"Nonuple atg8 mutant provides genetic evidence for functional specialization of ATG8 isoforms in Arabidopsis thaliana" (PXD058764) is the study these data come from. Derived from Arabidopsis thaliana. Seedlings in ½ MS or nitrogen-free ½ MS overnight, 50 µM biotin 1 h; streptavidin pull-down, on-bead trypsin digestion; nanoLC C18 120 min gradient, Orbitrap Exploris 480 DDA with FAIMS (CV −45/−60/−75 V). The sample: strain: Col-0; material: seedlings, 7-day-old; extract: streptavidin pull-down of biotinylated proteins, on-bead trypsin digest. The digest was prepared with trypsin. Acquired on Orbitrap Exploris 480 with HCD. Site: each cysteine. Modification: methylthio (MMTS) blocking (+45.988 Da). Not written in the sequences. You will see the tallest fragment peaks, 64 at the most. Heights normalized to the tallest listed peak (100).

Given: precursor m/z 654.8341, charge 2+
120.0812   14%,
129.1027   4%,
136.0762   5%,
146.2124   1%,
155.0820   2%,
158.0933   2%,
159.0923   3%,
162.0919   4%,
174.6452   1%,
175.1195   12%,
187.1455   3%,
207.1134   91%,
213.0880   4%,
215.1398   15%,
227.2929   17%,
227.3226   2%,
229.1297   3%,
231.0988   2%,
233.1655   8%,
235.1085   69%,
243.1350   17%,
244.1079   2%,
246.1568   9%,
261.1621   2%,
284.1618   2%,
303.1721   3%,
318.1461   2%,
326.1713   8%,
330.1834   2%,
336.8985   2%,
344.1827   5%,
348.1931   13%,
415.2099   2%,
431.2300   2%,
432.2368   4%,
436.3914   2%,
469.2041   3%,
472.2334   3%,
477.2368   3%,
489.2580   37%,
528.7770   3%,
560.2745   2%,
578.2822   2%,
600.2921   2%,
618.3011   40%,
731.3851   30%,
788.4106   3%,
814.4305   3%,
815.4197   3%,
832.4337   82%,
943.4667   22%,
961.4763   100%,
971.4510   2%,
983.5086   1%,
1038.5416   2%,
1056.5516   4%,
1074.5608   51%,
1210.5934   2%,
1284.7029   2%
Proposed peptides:
  SFIETLEGWAR (confidence 99%)
PTMs: none
Elemental formula: C60H89N15O18
Error: +2.0 ppm
Bonds covered: 9 of 10
Precursor neutral mass: 1307.654 Da
Cleavage: one end was not made by the enzyme
Residues whose order the peaks leave open: S1-F2
Annotated peaks:
175.1195 → y1
246.1568 → y2
432.2368 → y3
489.2580 → y4
618.3011 → y5
731.3851 → y6
832.4337 → y7
961.4763 → y8
1074.5608 → y9
235.1085 → b2
348.1931 → b3
477.2368 → b4
578.2822 → b5
158.0933 → y1-NH3
229.1297 → y2-NH3
415.2099 → y3-NH3
472.2334 → y4-NH3
600.2921 → y5-H2O
814.4305 → y7-H2O
943.4667 → y8-H2O
1056.5516 → y9-H2O
528.7770 → y9-H2O²⁺
330.1834 → b3-H2O
560.2745 → b5-H2O
207.1134 → a2
187.1455 → internal TL-CO
213.0880 → internal ET-H2O
215.1398 → internal TL
231.0988 → internal ET
233.1655 → internal FI-CO
243.1350 → internal IE
244.1079 → internal GW
261.1621 → internal FI
326.1713 → internal IET-H2O
344.1827 → internal IET
120.0812 → immonium F
159.0923 → immonium W